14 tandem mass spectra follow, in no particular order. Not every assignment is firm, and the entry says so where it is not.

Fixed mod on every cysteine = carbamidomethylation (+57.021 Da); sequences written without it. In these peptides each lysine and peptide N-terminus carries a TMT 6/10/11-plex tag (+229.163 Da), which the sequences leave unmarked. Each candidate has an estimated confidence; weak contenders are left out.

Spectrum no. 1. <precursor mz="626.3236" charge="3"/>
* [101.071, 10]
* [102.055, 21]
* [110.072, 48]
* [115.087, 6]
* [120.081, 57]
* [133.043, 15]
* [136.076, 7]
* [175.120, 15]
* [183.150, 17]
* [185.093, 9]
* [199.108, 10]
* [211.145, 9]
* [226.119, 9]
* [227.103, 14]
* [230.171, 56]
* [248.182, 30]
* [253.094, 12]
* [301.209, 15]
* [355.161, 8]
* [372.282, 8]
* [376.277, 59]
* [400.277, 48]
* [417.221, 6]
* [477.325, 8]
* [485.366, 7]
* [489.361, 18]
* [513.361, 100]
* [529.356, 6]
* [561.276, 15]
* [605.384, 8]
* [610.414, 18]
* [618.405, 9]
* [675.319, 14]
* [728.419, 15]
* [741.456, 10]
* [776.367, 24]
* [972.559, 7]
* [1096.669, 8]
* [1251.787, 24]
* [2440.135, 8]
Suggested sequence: AVIPMSCITNGSGANR (secure, 99%)
Modifications: only the fixed ones
Monoisotopic mass: 1875.9498 Da
Peaks accounted for: 513.36 is b(3), 230.17 is cleaved tag, 400.28 is b(2), 776.37 is y(8), 610.41 is b(4), 561.28 is y(6), 133.04 is immonium C(cam), 175.12 is y(1), 301.21 is b(1), 675.32 is y(7), 741.46 is b(5), 372.28 is a(2), 485.37 is a(3), 417.22 is y(4)

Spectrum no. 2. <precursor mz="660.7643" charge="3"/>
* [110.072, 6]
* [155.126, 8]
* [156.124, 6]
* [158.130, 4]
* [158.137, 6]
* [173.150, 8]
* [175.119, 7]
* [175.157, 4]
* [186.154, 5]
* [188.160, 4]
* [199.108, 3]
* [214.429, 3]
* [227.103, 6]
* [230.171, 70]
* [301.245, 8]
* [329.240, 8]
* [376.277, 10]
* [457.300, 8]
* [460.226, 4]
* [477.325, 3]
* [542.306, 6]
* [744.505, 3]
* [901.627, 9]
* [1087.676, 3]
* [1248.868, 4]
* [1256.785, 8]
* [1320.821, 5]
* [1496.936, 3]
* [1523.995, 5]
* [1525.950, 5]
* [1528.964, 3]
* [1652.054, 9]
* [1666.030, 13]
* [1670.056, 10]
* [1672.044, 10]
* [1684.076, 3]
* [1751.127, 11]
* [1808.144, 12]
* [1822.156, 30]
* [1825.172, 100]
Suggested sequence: VQFQGKKTK (probable, 90%)
Modifications: only the fixed ones
Monoisotopic mass: 1979.2703 Da
Peaks accounted for: 230.17 is cleaved tag, 376.28 is y(1), 1652.05 is y(8), 329.24 is b(1), 457.30 is b(2), 301.25 is a(1), 1524.00 is y(7), 1248.87 is y(5), 477.33 is y(2)

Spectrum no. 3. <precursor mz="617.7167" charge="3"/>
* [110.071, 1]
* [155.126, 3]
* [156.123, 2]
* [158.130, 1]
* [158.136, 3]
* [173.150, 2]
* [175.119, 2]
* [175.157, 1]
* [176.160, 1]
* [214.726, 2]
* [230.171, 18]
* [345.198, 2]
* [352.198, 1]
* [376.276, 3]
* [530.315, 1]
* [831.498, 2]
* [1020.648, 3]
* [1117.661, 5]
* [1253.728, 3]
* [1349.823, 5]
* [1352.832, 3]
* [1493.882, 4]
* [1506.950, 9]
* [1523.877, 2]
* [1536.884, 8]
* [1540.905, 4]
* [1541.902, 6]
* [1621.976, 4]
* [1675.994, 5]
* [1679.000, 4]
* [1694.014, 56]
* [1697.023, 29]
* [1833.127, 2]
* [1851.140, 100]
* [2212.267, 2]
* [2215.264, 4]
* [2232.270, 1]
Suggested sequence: DKEASKEK (probable, 90%)
Modifications: only the fixed ones
Monoisotopic mass: 1850.1285 Da
Peaks accounted for: 1851.14 is parent, 230.17 is cleaved tag, 1506.95 is y(7), 1020.65 is y(5), 376.28 is y(1), 345.20 is b(1), 831.50 is b(3)

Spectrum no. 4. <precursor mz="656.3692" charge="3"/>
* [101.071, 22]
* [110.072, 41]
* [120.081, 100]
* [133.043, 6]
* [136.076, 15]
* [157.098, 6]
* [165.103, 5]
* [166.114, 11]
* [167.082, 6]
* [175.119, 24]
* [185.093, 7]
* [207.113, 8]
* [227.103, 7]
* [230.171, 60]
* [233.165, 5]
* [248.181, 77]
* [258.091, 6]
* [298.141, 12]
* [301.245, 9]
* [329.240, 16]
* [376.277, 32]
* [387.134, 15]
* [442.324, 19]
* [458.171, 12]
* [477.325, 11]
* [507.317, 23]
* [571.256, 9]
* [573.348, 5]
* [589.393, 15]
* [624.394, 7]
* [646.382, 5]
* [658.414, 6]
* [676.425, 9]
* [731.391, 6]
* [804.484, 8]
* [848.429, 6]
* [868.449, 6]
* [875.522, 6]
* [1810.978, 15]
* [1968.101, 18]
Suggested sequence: VLFSQAQVYELERR (secure, 99%)
Modifications: only the fixed ones
Monoisotopic mass: 1966.0839 Da
Peaks accounted for: 120.08 is immonium F, 230.17 is cleaved tag, 175.12 is y(1), 101.07 is immonium Q, 442.32 is b(2), 329.24 is b(1), 136.08 is immonium Y, 589.39 is b(3), 166.11 is y(2)²⁺, 301.25 is a(1), 676.43 is b(4), 804.48 is b(5), 848.43 is y(6)-NH3, 658.41 is b(4)-H2O, 875.52 is b(6), 573.35 is y(4)

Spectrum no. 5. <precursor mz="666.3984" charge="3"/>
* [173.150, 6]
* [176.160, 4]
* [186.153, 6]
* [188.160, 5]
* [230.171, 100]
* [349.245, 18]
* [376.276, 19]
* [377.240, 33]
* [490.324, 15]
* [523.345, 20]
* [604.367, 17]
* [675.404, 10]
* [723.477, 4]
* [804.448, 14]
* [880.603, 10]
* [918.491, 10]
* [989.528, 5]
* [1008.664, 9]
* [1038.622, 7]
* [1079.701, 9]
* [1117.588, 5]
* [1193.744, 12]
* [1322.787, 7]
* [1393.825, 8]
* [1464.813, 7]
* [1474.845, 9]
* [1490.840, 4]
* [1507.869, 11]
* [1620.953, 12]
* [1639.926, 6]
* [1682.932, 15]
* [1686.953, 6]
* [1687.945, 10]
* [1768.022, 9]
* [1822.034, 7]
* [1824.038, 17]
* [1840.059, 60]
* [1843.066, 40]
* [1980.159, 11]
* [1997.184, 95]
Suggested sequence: FLNAENAQKFK (secure, 99%)
Modifications: only the fixed ones
Monoisotopic mass: 1996.1714 Da
Peaks accounted for: 230.17 is cleaved tag, 1997.18 is parent, 377.24 is b(1), 523.35 is y(2), 376.28 is y(1), 349.25 is a(1), 604.37 is b(3), 490.32 is b(2), 804.45 is b(5), 1620.95 is y(10), 1193.74 is y(6), 1507.87 is y(9), 675.40 is b(4), 880.60 is y(3), 918.49 is b(6), 1008.66 is y(4), 1474.85 is b(9), 1079.70 is y(5), 1393.83 is y(8), 1322.79 is y(7), 989.53 is b(7), 1117.59 is b(8), 1490.84 is y(9)-NH3

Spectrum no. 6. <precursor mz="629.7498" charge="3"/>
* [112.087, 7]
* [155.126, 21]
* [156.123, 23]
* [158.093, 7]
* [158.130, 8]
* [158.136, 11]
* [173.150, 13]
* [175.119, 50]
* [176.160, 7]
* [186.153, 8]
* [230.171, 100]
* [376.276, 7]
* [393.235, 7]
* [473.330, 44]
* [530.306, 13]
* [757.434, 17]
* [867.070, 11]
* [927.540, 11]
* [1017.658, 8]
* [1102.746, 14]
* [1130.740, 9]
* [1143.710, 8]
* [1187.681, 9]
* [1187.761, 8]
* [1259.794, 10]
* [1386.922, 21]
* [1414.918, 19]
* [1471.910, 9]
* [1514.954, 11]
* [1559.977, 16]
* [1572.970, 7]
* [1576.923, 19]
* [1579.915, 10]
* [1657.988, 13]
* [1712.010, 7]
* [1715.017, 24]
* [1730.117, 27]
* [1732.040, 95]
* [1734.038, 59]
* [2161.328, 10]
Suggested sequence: YIKKGHPK (probable, 90%)
Modifications: only the fixed ones
Monoisotopic mass: 1886.2277 Da
Peaks accounted for: 230.17 is cleaved tag, 473.33 is y(2), 1386.92 is a(6), 1414.92 is b(6), 393.24 is b(1), 376.28 is y(1)

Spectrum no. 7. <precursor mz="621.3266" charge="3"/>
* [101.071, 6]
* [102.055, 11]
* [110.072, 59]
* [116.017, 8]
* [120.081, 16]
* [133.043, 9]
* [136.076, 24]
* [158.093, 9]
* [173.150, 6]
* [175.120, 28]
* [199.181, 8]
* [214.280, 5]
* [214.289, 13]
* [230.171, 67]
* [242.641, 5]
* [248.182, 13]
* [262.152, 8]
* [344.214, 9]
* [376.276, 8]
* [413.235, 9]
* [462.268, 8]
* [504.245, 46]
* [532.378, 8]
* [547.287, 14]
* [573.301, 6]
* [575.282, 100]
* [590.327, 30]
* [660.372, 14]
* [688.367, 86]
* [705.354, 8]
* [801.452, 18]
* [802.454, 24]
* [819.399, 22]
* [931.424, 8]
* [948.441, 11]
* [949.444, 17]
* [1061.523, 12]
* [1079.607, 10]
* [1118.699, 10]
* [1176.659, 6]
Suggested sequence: NCAILIENDQSISR (secure, 99%)
Modifications: only the fixed ones
Monoisotopic mass: 1860.9567 Da
Peaks accounted for: 575.28 is b(3), 688.37 is b(4), 230.17 is cleaved tag, 504.25 is b(2), 590.33 is y(5), 175.12 is y(1), 819.40 is y(7), 801.45 is b(5), 547.29 is a(3), 660.37 is a(4), 1061.52 is y(9), 102.06 is immonium E, 948.44 is y(8), 133.04 is immonium C(cam), 158.09 is y(1)-NH3, 344.21 is b(1), 462.27 is y(4), 262.15 is y(2), 705.35 is y(6), 101.07 is immonium Q, 573.30 is y(5)-NH3

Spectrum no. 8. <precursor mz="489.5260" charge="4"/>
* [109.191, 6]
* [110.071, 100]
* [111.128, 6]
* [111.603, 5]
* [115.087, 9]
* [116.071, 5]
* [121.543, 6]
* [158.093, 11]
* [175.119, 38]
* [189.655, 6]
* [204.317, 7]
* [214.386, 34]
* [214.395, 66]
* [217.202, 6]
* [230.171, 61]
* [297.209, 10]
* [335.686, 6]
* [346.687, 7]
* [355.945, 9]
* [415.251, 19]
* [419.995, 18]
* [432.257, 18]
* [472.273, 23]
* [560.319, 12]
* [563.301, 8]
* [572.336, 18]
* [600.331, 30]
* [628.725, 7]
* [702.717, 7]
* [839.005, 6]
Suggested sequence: GAGGQHVNKTDSAVR (probable, 90%)
Modifications: only the fixed ones
Monoisotopic mass: 1954.0750 Da
Peaks accounted for: 110.07 is immonium H, 230.17 is cleaved tag, 175.12 is y(1), 600.33 is b(5), 472.27 is b(4), 415.25 is b(3), 432.26 is y(4), 572.34 is a(5), 560.32 is y(8)²⁺, 158.09 is y(1)-NH3

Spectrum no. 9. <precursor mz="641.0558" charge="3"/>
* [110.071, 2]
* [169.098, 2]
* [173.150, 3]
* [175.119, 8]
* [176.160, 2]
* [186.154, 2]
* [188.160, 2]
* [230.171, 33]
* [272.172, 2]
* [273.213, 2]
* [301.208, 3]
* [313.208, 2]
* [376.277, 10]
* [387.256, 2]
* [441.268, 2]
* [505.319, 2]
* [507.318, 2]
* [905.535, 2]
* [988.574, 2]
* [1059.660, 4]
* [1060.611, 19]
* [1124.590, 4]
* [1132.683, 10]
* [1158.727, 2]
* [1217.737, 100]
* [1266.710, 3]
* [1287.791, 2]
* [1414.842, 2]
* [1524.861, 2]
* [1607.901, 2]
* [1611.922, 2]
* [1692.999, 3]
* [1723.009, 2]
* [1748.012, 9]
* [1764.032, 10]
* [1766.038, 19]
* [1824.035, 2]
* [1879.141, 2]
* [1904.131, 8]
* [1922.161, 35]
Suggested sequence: ATTAQKVQQMK (probable, 90%)
Modifications: only the fixed ones
Monoisotopic mass: 1920.1435 Da
Peaks accounted for: 230.17 is cleaved tag, 376.28 is y(1), 1059.66 is b(6), 301.21 is b(1), 1414.84 is b(9), 1158.73 is b(7), 273.21 is a(1), 507.32 is y(2)

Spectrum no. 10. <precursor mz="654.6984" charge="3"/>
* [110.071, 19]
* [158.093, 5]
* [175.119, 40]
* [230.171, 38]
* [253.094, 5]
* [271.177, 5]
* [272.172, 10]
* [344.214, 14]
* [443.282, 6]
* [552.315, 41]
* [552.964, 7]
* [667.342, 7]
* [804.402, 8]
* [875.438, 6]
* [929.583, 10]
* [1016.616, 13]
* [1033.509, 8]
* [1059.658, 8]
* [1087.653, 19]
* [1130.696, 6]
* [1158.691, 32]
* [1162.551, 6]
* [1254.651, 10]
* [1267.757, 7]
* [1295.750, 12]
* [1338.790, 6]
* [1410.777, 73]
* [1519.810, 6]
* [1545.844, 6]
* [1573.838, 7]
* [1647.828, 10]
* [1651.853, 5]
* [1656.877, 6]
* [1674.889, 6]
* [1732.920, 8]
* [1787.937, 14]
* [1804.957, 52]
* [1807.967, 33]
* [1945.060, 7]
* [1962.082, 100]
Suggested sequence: NVKESAAHDYTLR (secure, 99%)
Modifications: only the fixed ones
Monoisotopic mass: 1961.0736 Da
Peaks accounted for: 1962.08 is parent, 1410.78 is b(9), 552.32 is y(4), 175.12 is y(1), 230.17 is cleaved tag, 1158.69 is b(7), 110.07 is immonium H, 1087.65 is b(6), 344.21 is b(1), 1016.62 is b(5), 1295.75 is b(8), 929.58 is b(4), 1059.66 is a(6), 1033.51 is y(9), 804.40 is y(6), 1573.84 is b(10), 667.34 is y(5), 1267.76 is a(8), 1130.70 is a(7), 443.28 is b(2), 1162.55 is y(10), 1656.88 is b(11)-H2O, 1674.89 is b(11), 1519.81 is y(11), 1545.84 is a(10), 875.44 is y(7), 253.09 is HD internal, 271.18 is y(2)-NH3, 158.09 is y(1)-NH3

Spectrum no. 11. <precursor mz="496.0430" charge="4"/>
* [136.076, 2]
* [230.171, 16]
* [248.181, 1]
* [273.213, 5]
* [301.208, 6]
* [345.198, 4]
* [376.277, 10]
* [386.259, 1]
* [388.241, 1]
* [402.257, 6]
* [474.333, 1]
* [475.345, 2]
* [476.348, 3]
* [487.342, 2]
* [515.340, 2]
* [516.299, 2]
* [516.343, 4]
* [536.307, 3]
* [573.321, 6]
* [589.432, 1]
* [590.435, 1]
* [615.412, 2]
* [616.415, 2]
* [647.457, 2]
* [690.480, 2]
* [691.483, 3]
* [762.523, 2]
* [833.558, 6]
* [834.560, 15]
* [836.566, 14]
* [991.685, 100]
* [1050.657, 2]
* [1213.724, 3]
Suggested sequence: ASQGPVYKGVCK (probable, 90%)
Modifications: only the fixed ones
Monoisotopic mass: 1980.1435 Da
Peaks accounted for: 230.17 is cleaved tag, 376.28 is y(1), 301.21 is b(1), 573.32 is b(4), 273.21 is a(1), 536.31 is y(2), 136.08 is immonium Y, 516.30 is b(3), 388.24 is b(2)

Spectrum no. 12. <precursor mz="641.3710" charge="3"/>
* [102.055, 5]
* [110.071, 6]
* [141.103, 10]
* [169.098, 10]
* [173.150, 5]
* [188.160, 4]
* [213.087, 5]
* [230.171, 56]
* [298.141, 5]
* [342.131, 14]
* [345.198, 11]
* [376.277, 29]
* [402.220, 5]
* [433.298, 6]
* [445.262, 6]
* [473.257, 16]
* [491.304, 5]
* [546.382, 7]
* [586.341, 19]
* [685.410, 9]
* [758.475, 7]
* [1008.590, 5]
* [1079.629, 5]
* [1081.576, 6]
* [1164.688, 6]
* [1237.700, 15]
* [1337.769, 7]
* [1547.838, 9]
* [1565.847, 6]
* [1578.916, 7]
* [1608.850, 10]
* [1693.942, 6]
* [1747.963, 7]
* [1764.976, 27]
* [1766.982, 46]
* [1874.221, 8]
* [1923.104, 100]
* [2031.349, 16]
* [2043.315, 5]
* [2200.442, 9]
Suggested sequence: DGALVGTACKDK (secure, 99%)
Modifications: only the fixed ones
Monoisotopic mass: 1921.0911 Da
Peaks accounted for: 230.17 is cleaved tag, 376.28 is y(1), 586.34 is b(4), 473.26 is b(3), 1237.70 is y(7), 345.20 is b(1), 685.41 is b(5), 445.26 is a(3), 402.22 is b(2), 491.30 is y(2), 1008.59 is y(4), 1079.63 is y(5)

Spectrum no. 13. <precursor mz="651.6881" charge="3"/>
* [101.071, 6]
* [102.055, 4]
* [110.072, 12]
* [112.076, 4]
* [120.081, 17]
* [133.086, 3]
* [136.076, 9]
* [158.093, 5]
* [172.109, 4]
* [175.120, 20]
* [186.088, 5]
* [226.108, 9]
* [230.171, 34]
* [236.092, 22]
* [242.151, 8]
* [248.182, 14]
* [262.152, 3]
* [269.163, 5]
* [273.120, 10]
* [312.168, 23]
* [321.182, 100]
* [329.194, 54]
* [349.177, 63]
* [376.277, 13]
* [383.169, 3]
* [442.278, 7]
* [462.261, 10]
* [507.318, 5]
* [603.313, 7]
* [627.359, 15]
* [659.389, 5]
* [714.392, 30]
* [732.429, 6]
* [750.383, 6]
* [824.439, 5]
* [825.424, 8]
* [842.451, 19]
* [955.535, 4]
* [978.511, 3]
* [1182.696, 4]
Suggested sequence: VGGCFLNLMPQMK (probable, 90%)
Modifications: only the fixed ones
Monoisotopic mass: 1952.0452 Da
Peaks accounted for: 230.17 is cleaved tag, 120.08 is immonium F, 376.28 is y(1), 603.31 is b(4), 732.43 is y(4), 750.38 is b(5), 101.07 is immonium Q, 507.32 is y(2)

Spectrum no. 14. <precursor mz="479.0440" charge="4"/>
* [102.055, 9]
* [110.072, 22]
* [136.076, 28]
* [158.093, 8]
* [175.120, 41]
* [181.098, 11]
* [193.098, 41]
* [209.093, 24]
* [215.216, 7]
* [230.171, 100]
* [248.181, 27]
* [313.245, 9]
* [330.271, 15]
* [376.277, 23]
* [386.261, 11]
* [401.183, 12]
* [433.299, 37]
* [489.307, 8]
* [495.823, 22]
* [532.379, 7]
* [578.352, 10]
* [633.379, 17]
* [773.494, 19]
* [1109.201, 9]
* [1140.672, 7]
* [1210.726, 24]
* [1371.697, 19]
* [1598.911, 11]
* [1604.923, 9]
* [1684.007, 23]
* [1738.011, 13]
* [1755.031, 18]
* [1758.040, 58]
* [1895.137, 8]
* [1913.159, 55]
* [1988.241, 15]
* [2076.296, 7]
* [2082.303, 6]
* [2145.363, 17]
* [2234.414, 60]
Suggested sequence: AKDQLEKHTR (uncertain, 60%)
Peaks accounted for: 230.17 is cleaved tag, 1913.16 is parent, 175.12 is y(1), 110.07 is immonium H, 773.49 is b(3), 102.06 is immonium E, 158.09 is y(1)-NH3, 1140.67 is y(7)

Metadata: Sample from Homo sapiens. Digested with trypsin. Source instrument: Q Exactive HF-X. Note that fragments of known charge are reported as if singly charged.